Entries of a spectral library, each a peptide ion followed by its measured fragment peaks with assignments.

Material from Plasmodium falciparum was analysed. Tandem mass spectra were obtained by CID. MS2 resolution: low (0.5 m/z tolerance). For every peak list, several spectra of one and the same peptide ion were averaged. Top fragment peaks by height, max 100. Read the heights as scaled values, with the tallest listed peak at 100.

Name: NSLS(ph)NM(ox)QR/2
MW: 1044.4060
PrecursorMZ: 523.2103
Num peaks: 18
280.1 4
284.1 5
303.2 12 y(2)
315.2 30 b(3)
384.2 8 b(4)-98
417.4 37 y(7)-98(2+)
456.6 38
457.4 38
466.3 100 y(7)(2+)
482.9 8
506.0 60
564.4 15 y(4)
691.2 2
732.3 23
746.3 27 y(6)-98
748.4 2
759.4 6
844.3 27 y(6)
Match confidence: 99%

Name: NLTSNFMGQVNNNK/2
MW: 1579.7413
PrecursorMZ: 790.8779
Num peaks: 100
375.2 5 y(3)
472.3 6
476.3 4
477.3 7
478.2 4
489.3 23 y(4)
490.3 5 y(4) M+1
523.2 4
541.3 4
547.4 4
548.3 5
549.4 4
588.4 15 y(5)
607.1 3
637.3 5
641.1 4
655.1 4
658.1 13
659.1 18
660.2 9
661.3 5
669.1 10
676.3 5
677.5 25 b(6) or y(12)(2+)
680.5 3
684.3 4
698.7 4
706.2 3
709.5 5
713.3 7
714.6 4
715.7 4
716.4 6 y(6)
717.4 4
718.5 4
719.4 7
721.3 27
722.1 21
723.5 6
725.2 6
726.5 5
727.5 6
728.3 5
729.1 5
729.9 3
731.7 8
732.3 7
733.1 4
733.9 3
746.4 12
747.4 12
748.3 5
771.4 9
772.2 38
773.4 100 y(7)
774.4 24 y(7) M+1
777.8 9
778.8 13
779.7 5
780.8 44
781.6 35
782.4 21
805.3 4
808.4 5 b(7)
809.3 3
810.4 4
848.4 4 b(8)-17
904.4 15 y(8)
912.4 5
913.4 3
923.6 4
924.4 5
925.5 3
929.3 3
930.3 4
958.3 3
975.7 5
976.5 8 b(9)-17
993.5 5 b(9)
1013.7 3
1031.3 3
1033.5 5
1034.6 5
1037.6 3
1038.5 13
1039.4 7
1040.4 4
1051.4 8 y(9)
1058.5 4
1074.4 3
1075.5 9 b(10)-17
1076.5 3 b(10)-17 M+1
1092.4 12
1093.5 4
1102.4 3
1165.5 5 y(10)
1201.5 3
1252.5 8 y(11)
1253.6 7 y(11) M+1
1354.5 4
Match confidence: 99%

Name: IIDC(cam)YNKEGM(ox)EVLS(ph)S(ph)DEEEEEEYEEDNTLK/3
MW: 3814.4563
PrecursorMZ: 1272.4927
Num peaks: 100
590.3 7 y(5)
719.5 9 y(6)
848.5 15 y(7)
849.5 6 y(7) M+1
974.4 6
1011.6 17 y(8)
1012.6 12 y(8) M+1
1015.7 7
1020.8 8
1031.7 8 b(17)-98(2+)
1077.3 12
1080.7 8 b(17)(2+)
1087.4 7
1089.2 8
1095.9 6 b(18)-98(2+)
1111.8 9
1118.0 12 y(17)(2+)
1122.3 6 y(9)-18
1125.7 19 y(18)-98(2+)
1126.6 18
1140.5 14 y(9)
1141.4 8 y(9) M+1
1144.9 7 b(18)(2+)
1147.3 9
1160.9 10
1165.4 17
1167.2 7
1170.2 10
1173.0 7
1174.8 23 y(18)(2+) or y(19)-98(2+)
1175.7 17
1182.3 8
1183.7 11
1191.6 9
1200.8 7
1201.8 18
1202.5 10
1203.7 9
1207.6 80
1208.4 16
1209.6 14
1210.4 9
1211.1 13
1214.1 17
1215.2 14
1216.6 13
1217.7 12
1219.1 14
1221.2 11
1223.6 33 y(19)(2+) or b(10)-17
1224.6 26
1225.8 20
1227.1 10
1228.2 13
1228.9 14
1232.4 11
1234.0 26
1234.6 31
1235.2 11
1236.3 11
1237.3 18
1238.2 11
1240.2 100 prec-98(3+)
1241.4 9
1290.5 8
1323.2 11
1337.7 7
1344.6 6
1355.7 8
1364.8 11
1382.1 10
1395.7 10
1396.7 6
1398.5 24 y(11)
1399.6 6 y(11) M+1
1402.4 7
1403.3 7 b(22)(2+)
1410.9 11
1419.1 11
1442.0 9
1446.8 6
1450.5 7 b(12)-18
1468.6 18 b(12)
1469.7 18 b(12) M+1
1470.7 13
1501.0 11
1510.8 6
1527.6 17 y(12)
1528.6 10 y(12) M+1
1549.8 10
1581.7 13 b(13)
1582.5 7 b(13) M+1
1583.2 7
1622.7 6
1657.9 7 y(26)(2+)
1688.5 6
1729.5 9
1737.8 7 y(27)(2+)
1747.3 10
1787.0 7
Match confidence: 98%

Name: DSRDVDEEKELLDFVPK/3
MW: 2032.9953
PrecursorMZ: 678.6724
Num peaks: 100
244.3 11 y(2)
371.3 4
490.4 7 y(4)
524.4 6
526.9 7
536.0 24 y(9)-18(2+)
536.9 5
544.9 6 y(9)(2+)
573.3 7 b(5)
577.8 4
579.5 5
580.6 4
593.5 9 b(10)-18(2+)
600.2 6
601.2 6
602.6 15 b(10)(2+)
603.8 4
605.5 5 y(5)
606.8 5
609.6 11 y(10)(2+)
610.7 4
611.7 6
612.6 7
613.5 5
620.7 14
621.6 16
622.6 7
625.5 7
627.8 6
629.7 100
630.5 36
633.2 4
635.2 5
636.2 8
637.4 5
638.5 5
639.6 8
640.7 44 y(16)(3+)
641.6 9
642.8 6
643.7 6
644.9 7
646.1 23
646.9 13
650.1 10 b(11)-18(2+)
687.4 4
688.5 13 b(6)
689.5 6 b(6) M+1
695.6 6
708.2 4
712.0 5
715.2 8
718.5 5 y(6)
719.5 6
726.4 4
728.6 6
730.9 6
735.4 5
740.5 4
754.1 5
764.1 8 b(13)-18(2+)
766.7 4
769.6 7
772.9 9 b(13)(2+)
773.7 18
774.5 9
781.2 7 y(13)(2+)
784.4 7
789.7 5
796.6 4
814.7 9 y(7)-17
817.5 17 b(7)
830.2 6
831.6 13 y(7)
833.0 16
834.9 5
836.5 9
837.5 9 b(14)-18(2+)
838.7 10 y(14)(2+)
839.5 5
840.3 5
847.1 17
848.1 5
871.6 5
882.3 9
883.4 6
886.5 5
887.6 6
888.6 15
889.7 7
896.3 16 b(15)(2+)
897.0 6
946.5 14 b(8)
947.5 5 b(8) M+1
950.8 5
960.6 7
961.8 7
1019.7 6
1117.6 5
1168.5 4
Match confidence: 99%